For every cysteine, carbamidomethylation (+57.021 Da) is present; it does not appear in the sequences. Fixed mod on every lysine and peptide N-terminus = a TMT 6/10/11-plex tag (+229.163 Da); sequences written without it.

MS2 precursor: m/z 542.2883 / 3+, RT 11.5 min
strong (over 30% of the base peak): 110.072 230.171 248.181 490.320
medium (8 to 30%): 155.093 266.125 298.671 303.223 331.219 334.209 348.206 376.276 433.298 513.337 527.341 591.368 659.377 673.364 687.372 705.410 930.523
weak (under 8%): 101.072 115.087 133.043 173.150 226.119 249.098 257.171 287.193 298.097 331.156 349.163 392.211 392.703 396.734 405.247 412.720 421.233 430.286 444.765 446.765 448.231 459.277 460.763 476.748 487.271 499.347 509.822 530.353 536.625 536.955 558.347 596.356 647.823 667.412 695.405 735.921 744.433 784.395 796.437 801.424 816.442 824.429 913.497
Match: TPVCHQCHK
P(correct): 0.99
Runners-up: n/a
Molecular formula: C63[13C]8H115N19[15N]2O18S2; Error: +3.1 ppm; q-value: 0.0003; Protein match: PDZ and LIM domain protein 7 (PDLIM7, Q9NR12); Neutral mass: 1623.843 Da; Residues whose order the peaks leave open: P2-V3
Peak annotations: 110.072: immonium H, 230.171: tag ion, 376.276: y1, 687.372: b4, 673.364: y3, 513.337: y2, 331.219: b1, 527.341: b3, 303.223: a1, 659.377: a4, 133.043: immonium C(cam), 499.347: a3, 824.429: b5, 101.072: immonium Q, 392.703: y4-NH3++, 784.395: y4-NH3, 257.171: y2++, 476.748: b6++, 801.424: y4, 647.823: y8++, 796.437: a5, 412.720: b5++

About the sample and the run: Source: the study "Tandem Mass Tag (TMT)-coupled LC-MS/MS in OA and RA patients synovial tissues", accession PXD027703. organism=Homo sapiens. The sample: run type: fraction series; material: synovial tissue; mixed groups: rheumatoid arthritis pools and osteoarthritis pools; extract: high pH reversed-phase peptide fraction. Protease used: trypsin. Fragmentation was carried out by HCD, with Q Exactive as the instrument.